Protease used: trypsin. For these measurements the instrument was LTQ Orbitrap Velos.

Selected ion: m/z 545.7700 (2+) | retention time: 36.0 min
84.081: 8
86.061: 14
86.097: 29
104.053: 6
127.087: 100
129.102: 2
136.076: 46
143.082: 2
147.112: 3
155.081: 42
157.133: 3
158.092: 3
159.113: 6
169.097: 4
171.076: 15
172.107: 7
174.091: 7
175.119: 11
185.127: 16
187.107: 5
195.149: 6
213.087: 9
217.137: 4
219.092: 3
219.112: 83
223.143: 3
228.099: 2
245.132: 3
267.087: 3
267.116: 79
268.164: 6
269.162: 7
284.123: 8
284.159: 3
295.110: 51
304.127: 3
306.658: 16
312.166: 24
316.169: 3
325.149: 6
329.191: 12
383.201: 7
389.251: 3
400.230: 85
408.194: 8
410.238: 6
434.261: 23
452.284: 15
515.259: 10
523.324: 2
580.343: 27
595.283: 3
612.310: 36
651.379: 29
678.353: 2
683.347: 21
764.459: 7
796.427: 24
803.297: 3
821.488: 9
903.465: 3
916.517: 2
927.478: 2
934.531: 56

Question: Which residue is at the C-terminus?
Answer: Arginine, i.e. R.

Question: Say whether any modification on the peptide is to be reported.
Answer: Negative.

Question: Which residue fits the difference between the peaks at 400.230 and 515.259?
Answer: That is a gap of 115.029, so it matches aspartate (D) (residue mass 115.027).

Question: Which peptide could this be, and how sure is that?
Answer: YMLAPDAPGR, probability 99%

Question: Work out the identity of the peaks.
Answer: 86.10 imm L/I | 104.05 imm M | 127.09 int(PG-CO) | 136.08 imm Y | 155.08 int(PG) | 157.13 int(LA-CO) | 158.09 y1-NH3 | 169.10 int(AP) | 175.12 y1 | 185.13 int(LA) | 213.09 int(PD) | 217.14 int(ML-CO) | 245.13 int(ML) | 267.12 a2 | 284.12 int(APD) | 295.11 b2 | 306.66 y6 2+ | 312.17 y3-NH3 | 316.17 int(MLA) | 329.19 y3 | 383.20 y4-NH3 | 400.23 y4 | 408.19 b3 | 515.26 y5 | 595.28 y6-NH3 | 612.31 y6 | 683.35 y7 | 796.43 y8 | 927.48 y9

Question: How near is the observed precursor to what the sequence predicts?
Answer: The theoretical m/z is 545.7711, which gives an error of -2.1 ppm.

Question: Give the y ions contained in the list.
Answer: y1, y3, y4, y5, y6, y7, y8 and y9.

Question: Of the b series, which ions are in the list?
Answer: b2 and b3.

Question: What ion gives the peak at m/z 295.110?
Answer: The ion b2 gives the peak at m/z 295.110; it corresponds to the first 2 residues (YM), charge 1+.